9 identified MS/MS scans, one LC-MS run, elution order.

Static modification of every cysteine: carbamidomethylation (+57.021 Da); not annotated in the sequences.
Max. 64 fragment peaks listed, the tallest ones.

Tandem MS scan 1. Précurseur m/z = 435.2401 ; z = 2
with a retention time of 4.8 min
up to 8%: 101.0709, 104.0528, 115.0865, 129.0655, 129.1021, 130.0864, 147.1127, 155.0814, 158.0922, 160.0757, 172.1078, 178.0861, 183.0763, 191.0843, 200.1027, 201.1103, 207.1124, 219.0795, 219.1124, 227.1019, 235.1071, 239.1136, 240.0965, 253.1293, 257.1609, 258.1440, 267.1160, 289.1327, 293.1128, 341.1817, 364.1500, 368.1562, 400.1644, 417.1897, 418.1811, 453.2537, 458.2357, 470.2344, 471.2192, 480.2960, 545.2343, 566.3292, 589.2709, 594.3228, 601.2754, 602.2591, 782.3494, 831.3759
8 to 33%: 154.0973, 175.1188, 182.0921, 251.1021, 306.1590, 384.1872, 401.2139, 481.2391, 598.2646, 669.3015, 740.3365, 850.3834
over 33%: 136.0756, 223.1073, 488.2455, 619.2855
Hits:
- TEHLIEK, probability 85%
Calculated monoisotopic mass: 868.4654 Da | Bond coverage: 4 of 6 | Precursor neutral mass: 868.466 Da
Identified fragments: 147.1127 y1, 368.1562 b3, 481.2391 b4, 594.3228 b5, 129.1021 y1-18, 130.0864 y1-17, 258.1440 y2-18, 566.3292 a5

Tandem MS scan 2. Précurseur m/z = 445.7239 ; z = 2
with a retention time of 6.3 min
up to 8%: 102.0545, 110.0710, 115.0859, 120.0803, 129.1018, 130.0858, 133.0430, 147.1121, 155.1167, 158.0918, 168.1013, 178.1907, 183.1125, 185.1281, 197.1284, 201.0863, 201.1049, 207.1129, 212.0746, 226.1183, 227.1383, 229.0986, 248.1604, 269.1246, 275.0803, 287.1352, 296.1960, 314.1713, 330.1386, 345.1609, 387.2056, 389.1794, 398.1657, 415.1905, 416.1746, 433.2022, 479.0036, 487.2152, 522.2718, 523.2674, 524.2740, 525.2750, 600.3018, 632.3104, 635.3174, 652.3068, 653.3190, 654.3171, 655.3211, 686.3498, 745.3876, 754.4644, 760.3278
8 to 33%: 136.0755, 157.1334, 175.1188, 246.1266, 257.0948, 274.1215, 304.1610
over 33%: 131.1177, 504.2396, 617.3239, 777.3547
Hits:
- LCLAEER, probability 99%
Calculated monoisotopic mass: 889.4328 Da | Bond coverage: 6 of 6 | Precursor neutral mass: 889.433 Da
Identified fragments: 175.1188 y1, 304.1610 y2, 433.2022 y3, 504.2396 y4, 617.3239 y5, 777.3547 y6, 389.1794 y6^2, 274.1215 b2, 387.2056 b3, 158.0918 y1-17, 287.1352 y2-17, 415.1905 y3-18, 416.1746 y3-17, 487.2152 y4-17, 600.3018 y5-17, 760.3278 y6-17, 246.1266 a2, 157.1334 internal LA-28, 185.1281 internal LA, 201.0863 internal AE, 314.1713 internal LAE, 345.1609 internal CLA, 102.0545 imm E, 133.0430 imm C(cam)

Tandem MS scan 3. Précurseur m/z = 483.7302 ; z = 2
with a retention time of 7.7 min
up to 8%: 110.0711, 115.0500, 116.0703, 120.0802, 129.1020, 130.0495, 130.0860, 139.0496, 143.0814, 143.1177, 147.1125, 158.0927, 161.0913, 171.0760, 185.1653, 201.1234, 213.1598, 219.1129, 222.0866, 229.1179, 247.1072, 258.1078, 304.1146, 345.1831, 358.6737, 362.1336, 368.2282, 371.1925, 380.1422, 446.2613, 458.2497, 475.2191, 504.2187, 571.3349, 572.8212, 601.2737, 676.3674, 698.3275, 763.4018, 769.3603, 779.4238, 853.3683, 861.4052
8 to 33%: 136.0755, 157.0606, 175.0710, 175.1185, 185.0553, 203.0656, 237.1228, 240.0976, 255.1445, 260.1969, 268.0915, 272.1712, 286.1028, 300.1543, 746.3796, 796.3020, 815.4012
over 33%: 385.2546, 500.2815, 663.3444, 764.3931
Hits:
- DSTYDLPR, probability 99%
Calculated monoisotopic mass: 965.4454 Da | Bond coverage: 6 of 7 | Precursor neutral mass: 965.446 Da
Identified fragments: 175.1185 y1, 272.1712 y2, 385.2546 y3, 500.2815 y4, 663.3444 y5, 764.3931 y6, 203.0656 b2, 304.1146 b3, 158.0927 y1-17, 255.1445 y2-17, 368.2282 y3-17, 746.3796 y6-18, 185.0553 b2-18, 286.1028 b3-18, 175.0710 a2, 475.2191 p-17^2, 201.1234 internal DL-28, 229.1179 internal DL, 362.1336 internal TYD-18, 380.1422 internal TYD, 136.0755 imm Y

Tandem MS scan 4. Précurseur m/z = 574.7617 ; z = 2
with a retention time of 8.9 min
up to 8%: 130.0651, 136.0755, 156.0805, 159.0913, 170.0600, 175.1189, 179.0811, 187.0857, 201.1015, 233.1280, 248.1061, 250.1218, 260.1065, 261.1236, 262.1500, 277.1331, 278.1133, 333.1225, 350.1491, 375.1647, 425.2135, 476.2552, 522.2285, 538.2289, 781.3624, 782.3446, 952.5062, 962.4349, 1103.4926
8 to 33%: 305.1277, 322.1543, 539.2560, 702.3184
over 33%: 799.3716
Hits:
- WYPYNYSR, probability 99%
Calculated monoisotopic mass: 1147.5087 Da | Bond coverage: 7 of 7 | Precursor neutral mass: 1147.509 Da
Identified fragments: 175.1189 y1, 262.1500 y2, 425.2135 y3, 539.2560 y4, 702.3184 y5, 799.3716 y6, 962.4349 y7, 350.1491 b2, 522.2285 y4-17, 261.1236 y4-18^2, 781.3624 y6-18, 782.3446 y6-17, 322.1543 a2, 278.1133 internal YN, 375.1647 internal PYN, 538.2289 internal YPYN, 136.0755 imm Y, 159.0913 imm W

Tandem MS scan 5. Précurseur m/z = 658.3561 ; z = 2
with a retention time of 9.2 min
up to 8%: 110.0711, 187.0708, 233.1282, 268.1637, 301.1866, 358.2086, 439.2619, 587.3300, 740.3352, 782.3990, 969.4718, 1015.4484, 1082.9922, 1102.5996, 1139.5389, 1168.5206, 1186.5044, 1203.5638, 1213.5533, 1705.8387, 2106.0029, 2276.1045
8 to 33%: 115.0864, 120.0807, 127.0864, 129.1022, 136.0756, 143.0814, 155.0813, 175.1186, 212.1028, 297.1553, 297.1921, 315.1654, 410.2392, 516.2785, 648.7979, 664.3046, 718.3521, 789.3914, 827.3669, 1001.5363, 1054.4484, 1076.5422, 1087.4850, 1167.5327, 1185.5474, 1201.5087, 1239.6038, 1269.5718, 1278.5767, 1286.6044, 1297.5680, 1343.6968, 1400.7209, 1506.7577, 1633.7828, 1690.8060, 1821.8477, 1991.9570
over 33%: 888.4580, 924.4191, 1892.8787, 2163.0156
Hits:
- AAATIVAMAGTGPGK, probability 99%
Calculated monoisotopic mass: 1314.6966 Da | Bond coverage: 9 of 14 | Precursor neutral mass: 1314.698 Da
Identified fragments: 301.1866 y3, 358.2086 y4, 516.2785 y6, 718.3521 y8, 789.3914 y9, 888.4580 y10, 1001.5363 y11, 1102.5996 y12, 143.0814 b2, 315.1654 b4, 129.1022 y1-18, 297.1553 b4-18, 410.2392 b5-18, 115.0864 a2, 212.1028 internal GPG

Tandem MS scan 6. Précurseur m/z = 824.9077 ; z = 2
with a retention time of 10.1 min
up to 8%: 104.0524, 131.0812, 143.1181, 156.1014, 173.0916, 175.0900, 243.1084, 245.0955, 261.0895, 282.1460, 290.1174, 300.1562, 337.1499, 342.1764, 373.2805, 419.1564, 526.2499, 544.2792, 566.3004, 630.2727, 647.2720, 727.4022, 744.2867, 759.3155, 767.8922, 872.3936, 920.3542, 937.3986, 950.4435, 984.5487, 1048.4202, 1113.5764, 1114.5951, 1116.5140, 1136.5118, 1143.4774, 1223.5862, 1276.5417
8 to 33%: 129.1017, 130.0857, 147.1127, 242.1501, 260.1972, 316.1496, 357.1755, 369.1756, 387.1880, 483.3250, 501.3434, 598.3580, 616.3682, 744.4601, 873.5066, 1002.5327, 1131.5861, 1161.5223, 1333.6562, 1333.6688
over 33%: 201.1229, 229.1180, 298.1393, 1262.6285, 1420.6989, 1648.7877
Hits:
- DISAMEEEKDQLIK, probability 99%
Calculated monoisotopic mass: 1647.8026 Da | Bond coverage: 12 of 13 | Precursor neutral mass: 1647.801 Da
Identified fragments: 147.1127 y1, 260.1972 y2, 373.2805 y3, 501.3434 y4, 616.3682 y5, 744.4601 y6, 873.5066 y7, 1131.5861 y9, 566.3004 y9^2, 1262.6285 y10, 1333.6688 y11, 1420.6989 y12, 229.1180 b2, 316.1496 b3, 387.1880 b4, 647.2720 b6, 1276.5417 b11, 129.1017 y1-18, 130.0857 y1-17, 598.3580 y5-18, 984.5487 y8-18, 1113.5764 y9-18, 298.1393 b3-18, 369.1756 b4-18, 201.1229 a2, 242.1501 internal QL, 261.0895 internal ME, 290.1174 internal SAM, 357.1755 internal DQL, 419.1564 internal SAME, 104.0524 imm M

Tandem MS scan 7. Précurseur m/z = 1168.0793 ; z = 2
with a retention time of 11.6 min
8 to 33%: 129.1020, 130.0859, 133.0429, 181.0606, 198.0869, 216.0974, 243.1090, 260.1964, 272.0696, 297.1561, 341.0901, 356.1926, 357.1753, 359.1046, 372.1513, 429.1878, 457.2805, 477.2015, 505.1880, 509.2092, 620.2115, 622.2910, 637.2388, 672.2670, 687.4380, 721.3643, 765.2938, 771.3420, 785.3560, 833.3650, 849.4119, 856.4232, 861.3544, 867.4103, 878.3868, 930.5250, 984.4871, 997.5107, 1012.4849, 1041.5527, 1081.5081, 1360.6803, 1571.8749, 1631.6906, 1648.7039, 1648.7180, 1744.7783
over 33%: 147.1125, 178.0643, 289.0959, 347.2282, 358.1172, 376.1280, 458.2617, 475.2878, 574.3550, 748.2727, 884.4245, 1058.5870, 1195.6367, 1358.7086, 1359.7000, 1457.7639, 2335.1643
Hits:
- CQSFNQLVYHQNEIVQSLK, probability 99%
Calculated monoisotopic mass: 2334.1427 Da | Bond coverage: 15 of 18 | Precursor neutral mass: 2334.144 Da
Identified fragments: 147.1125 y1, 260.1964 y2, 347.2282 y3, 475.2878 y4, 574.3550 y5, 687.4380 y6, 930.5250 y8, 1058.5870 y9, 1195.6367 y10, 1358.7086 y11, 1457.7639 y12, 289.0959 b2, 376.1280 b3, 637.2388 b5, 765.2938 b6, 878.3868 b7, 1648.7180 b13, 129.1020 y1-18, 130.0859 y1-17, 457.2805 y4-18, 458.2617 y4-17, 1041.5527 y9-17, 272.0696 b2-17, 358.1172 b3-18, 359.1046 b3-17, 505.1880 b4-18, 620.2115 b5-17, 748.2727 b6-17, 861.3544 b7-17, 1631.6906 b13-17, 1744.7783 b14-17, 133.0429 a1, 198.0869 internal QS-18, 216.0974 internal QS, 243.1090 internal NQ, 356.1926 internal NQL, 357.1753 internal NEI, 372.1513 internal QNE, 429.1878 internal YHQ, 509.2092 internal HQNE

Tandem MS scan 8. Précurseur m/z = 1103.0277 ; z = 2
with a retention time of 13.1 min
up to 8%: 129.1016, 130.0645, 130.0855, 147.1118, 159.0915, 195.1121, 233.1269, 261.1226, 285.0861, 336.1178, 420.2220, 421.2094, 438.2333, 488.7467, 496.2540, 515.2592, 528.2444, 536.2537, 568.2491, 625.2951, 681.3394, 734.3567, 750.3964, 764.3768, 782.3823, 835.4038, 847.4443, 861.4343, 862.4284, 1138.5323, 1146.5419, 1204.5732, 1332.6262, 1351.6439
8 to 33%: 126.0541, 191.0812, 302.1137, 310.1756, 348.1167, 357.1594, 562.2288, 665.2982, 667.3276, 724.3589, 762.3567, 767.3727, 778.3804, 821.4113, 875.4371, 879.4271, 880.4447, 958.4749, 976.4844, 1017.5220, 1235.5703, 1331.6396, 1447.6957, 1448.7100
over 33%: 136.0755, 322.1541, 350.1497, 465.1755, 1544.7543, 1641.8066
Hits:
- YWDVPPPGFEHITPMQYK, probability 99%
Calculated monoisotopic mass: 2204.0401 Da | Bond coverage: 12 of 17 | Precursor neutral mass: 2204.041 Da
Identified fragments: 147.1118 y1, 310.1756 y2, 438.2333 y3, 767.3727 y6, 880.4447 y7, 1017.5220 y8, 1146.5419 y9, 1447.6957 y12, 724.3589 y12^2, 1544.7543 y13, 1641.8066 y14, 821.4113 y14^2, 350.1497 b2, 465.1755 b3, 129.1016 y1-18, 130.0855 y1-17, 420.2220 y3-18, 421.2094 y3-17, 1332.6262 y11-18, 764.3768 y13-17^2, 862.4284 y15-17^2, 322.1541 a2, 195.1121 internal PP, 302.1137 internal WD, 357.1594 internal PMQ, 496.2540 internal PPPGF, 528.2444 internal PPGFE, 568.2491 internal PGFEH, 625.2951 internal PPPGFE, 665.2982 internal PPGFEH, 136.0755 imm Y, 159.0915 imm W, 1448.7100 y12 isotope

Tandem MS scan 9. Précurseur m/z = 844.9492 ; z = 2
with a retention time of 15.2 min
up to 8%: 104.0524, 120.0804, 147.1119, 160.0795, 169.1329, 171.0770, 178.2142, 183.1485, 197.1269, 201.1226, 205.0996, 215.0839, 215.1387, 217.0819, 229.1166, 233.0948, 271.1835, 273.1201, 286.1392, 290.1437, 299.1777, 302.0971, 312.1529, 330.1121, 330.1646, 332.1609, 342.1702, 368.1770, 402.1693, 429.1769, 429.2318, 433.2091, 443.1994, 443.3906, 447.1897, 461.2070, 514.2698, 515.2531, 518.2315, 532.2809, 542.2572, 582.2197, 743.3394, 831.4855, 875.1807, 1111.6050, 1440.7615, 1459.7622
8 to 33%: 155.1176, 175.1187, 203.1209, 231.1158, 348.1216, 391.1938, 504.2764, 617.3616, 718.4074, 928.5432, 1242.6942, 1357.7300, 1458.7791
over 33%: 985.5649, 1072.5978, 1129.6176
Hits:
- VMTDLGSGPITLLTDR, probability 99%
Calculated monoisotopic mass: 1687.8815 Da | Bond coverage: 14 of 15 | Precursor neutral mass: 1687.884 Da
Identified fragments: 175.1187 y1, 290.1437 y2, 391.1938 y3, 504.2764 y4, 617.3616 y5, 718.4074 y6, 831.4855 y7, 928.5432 y8, 985.5649 y9, 1072.5978 y10, 1129.6176 y11, 1242.6942 y12, 1357.7300 y13, 1458.7791 y14, 231.1158 b2, 332.1609 b3, 447.1897 b4, 273.1201 y2-17, 1111.6050 y11-18, 1440.7615 y14-18, 429.1769 b4-18, 542.2572 b5-18, 743.3394 b8-18, 203.1209 a2, 197.1269 internal IT-18, 201.1226 internal DL-28, 205.0996 internal MT-28, 215.0839 internal MT-18, 215.1387 internal IT, 217.0819 internal TD, 229.1166 internal DL, 233.0948 internal MT, 286.1392 internal DLG, 312.1529 internal TDL-18, 330.1121 internal MTD-18, 330.1646 internal TDL, 348.1216 internal MTD, 461.2070 internal MTDL, 104.0524 imm M

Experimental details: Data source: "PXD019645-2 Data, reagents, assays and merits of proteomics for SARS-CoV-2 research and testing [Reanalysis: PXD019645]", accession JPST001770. The digest was prepared with trypsin. Spectra were acquired on Orbitrap Fusion Lumos.